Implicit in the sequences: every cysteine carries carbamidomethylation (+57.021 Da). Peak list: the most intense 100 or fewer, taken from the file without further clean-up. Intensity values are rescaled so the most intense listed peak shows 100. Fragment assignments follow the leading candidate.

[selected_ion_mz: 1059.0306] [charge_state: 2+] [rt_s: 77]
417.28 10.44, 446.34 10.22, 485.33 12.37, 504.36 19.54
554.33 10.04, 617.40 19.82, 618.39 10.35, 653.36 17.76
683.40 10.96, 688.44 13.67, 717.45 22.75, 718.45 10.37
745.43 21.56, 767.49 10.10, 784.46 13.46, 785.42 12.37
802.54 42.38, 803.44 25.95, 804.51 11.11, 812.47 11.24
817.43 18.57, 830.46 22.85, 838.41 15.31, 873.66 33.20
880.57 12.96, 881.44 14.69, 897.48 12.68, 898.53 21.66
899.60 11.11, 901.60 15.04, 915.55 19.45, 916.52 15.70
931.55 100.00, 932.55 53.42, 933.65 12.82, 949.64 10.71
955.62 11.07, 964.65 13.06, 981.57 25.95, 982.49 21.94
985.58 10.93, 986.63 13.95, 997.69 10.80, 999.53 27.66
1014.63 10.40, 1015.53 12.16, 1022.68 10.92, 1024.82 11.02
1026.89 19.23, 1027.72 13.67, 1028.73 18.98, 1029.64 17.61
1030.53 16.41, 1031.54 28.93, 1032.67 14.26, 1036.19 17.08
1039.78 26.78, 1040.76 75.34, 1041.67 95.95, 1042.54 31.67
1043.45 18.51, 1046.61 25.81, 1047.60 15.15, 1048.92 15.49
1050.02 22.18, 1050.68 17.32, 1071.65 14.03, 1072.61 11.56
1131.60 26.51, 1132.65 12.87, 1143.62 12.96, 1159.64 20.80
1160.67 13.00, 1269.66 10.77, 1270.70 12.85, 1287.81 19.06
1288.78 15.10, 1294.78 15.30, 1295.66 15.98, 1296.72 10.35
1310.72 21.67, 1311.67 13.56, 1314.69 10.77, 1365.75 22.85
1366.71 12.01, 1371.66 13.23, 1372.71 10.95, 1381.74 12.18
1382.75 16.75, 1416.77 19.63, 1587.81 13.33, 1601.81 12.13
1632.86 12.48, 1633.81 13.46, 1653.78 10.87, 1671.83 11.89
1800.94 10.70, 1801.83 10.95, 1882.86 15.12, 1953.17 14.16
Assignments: y4 (446.34), y6 +RD (717.45), y8 +TL (931.55), y9 +D (1046.61), y10 +I (1159.64), y11 +Q (1287.81), y12 +E (1416.77), y14 +SE (1632.86), y15^2 +L (873.66), y17^2 +SE (981.57), b4 (485.33), b9 (1071.65), b14 (1671.83), b15 +E (1800.94), b5-H2O (554.33), b6-H2O (683.40), b11-H2O (1269.66), b12-H2O (1382.75), b14-H2O (1653.78), y7-H2O or b7-H2O (812.47), y7 or b7 (830.46), y11-NH3 or b11-NH3 (1270.70), precursor-H2O^2 (1050.02), y6 iso1 (718.45), y8 iso1 (932.55), y9 iso1 (1047.60), b9 iso1 (1072.61), y10 iso1 (1160.67), y11 iso1 (1288.78), y14 iso1 (1633.81), b15 iso1 (1801.83)
Proposed sequence: (ac)-ISELSEEQIDTLRDEVAK [0.90]
Calculated monoisotopic mass: 2116.0536 Da
Explained intensity: 33%
Backbone bonds with an ion: 11 of 17

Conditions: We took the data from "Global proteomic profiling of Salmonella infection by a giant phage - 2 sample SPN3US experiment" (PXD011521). Proteins were proteolysed with trypsin. The spectra were recorded on LTQ Orbitrap Velos. Fragment m/z values are accurate only to about 0.5.